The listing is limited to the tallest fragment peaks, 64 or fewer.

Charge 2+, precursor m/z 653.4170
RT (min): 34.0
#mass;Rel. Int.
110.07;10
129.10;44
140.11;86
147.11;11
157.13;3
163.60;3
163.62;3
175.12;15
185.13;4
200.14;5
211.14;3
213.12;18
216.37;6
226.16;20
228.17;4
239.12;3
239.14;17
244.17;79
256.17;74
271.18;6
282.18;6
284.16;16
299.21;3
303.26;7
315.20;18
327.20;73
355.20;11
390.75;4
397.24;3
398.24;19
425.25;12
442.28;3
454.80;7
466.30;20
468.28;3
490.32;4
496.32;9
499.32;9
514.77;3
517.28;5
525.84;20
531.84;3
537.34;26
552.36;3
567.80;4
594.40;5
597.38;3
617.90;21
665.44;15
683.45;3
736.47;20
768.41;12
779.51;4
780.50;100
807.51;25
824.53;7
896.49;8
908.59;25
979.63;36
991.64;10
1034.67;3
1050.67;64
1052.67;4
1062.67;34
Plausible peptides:
* K(+56.03)AAKPSVPKVPK (prob. 0.40)
Neutral mass: 1304.819 Da
Peaks accounted for:
147.11 y1
244.17 y2
979.63 y9
490.32 y9(2+)
1050.67 y10
525.84 y10(2+)
256.17 b2
327.20 b3
552.36 b5
1062.67 b10
531.84 b10(2+)
129.10 y1-H2O
226.16 y2-H2O
736.47 y7-H2O
239.14 b2-NH3
157.13 a1
228.17 a2
299.21 a3
1034.67 a10
200.14 internal AK
271.18 internal AAK
284.16 internal PSV

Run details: The biological source of the sample is Homo sapiens. The sample: strain: U2OS; material: cells (histone gel bands from total extract). Protease used: trypsin. Spectra from Q Exactive HF, fragmentation method HCD.